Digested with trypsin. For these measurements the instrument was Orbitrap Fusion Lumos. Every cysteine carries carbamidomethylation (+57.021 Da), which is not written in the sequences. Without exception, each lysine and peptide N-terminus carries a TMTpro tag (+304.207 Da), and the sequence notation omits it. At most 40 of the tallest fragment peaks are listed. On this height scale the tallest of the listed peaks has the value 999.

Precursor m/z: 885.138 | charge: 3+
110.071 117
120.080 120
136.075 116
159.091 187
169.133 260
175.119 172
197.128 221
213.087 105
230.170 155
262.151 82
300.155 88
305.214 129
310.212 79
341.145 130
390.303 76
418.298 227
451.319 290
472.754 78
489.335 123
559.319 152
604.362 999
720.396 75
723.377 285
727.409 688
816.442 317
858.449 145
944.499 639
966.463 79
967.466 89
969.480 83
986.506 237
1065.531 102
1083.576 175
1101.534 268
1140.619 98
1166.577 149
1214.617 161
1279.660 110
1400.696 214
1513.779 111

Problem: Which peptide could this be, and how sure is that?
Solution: IADPDQPVLWLDQMPAPSLSR - confident, 99%

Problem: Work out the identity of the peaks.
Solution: [(159.091, "immonium W"), (169.133, "internal PV-CO"), (175.119, "y1"), (197.128, "internal PV"), (213.087, "internal DP"), (262.151, "y2"), (305.214, "cleaved tag"), (310.212, "internal PVL"), (341.145, "internal PDQ"), (390.303, "a1"), (418.298, "b1"), (489.335, "b2"), (559.319, "y5"), (604.362, "b3"), (727.409, "y7"), (816.442, "b5"), (858.449, "y8"), (944.499, "b6"), (969.480, "y9-NH3"), (986.506, "y9"), (1101.534, "y10"), (1140.619, "b8"), (1214.617, "y11"), (1400.696, "y12"), (1513.779, "y13")]

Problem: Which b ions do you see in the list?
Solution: b1, b2, b3, b5, b6 and b8.

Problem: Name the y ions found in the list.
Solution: y1, y2, y5, y7, y8, y9, y10, y11, y12 and y13.